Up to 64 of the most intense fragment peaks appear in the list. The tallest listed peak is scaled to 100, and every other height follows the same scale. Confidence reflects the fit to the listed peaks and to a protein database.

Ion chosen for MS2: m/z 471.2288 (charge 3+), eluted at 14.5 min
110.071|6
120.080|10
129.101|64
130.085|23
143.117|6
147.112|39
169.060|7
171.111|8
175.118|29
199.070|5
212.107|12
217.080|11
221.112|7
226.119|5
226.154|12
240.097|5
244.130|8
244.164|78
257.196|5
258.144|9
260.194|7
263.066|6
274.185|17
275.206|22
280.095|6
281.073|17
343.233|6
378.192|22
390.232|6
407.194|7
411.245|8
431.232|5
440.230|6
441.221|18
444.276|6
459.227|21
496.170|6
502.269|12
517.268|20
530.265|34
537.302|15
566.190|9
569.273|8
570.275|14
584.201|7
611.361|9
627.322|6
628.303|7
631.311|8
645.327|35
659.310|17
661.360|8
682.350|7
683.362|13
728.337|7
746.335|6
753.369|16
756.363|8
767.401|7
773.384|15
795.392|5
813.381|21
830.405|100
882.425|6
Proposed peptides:
- RNSTAESEFDKK	very strong
Mass error: -6.6 ppm; Share of listed intensity explained: 37%; Bond coverage: 9 of 11; Residues whose order the peaks leave open: N2-T4
Annotation:
120.080,imm(F)
129.101,y1-H2O
130.085,y1-NH3
147.112,y1
221.112,b4-H2O²⁺
257.196,y2-H2O
275.206,y2
390.232,y3
431.232,a4
441.221,b4-H2O
459.227,b4
502.269,a5
530.265,b5
537.302,y4
628.303,y11²⁺
631.311,a6
659.310,b6
728.337,b7-H2O
746.335,b7
753.369,y6
882.425,y7

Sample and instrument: Proteolytic enzyme: trypsin. The mass spectrometer used was Orbitrap Exploris 480, with HCD as the fragmentation method.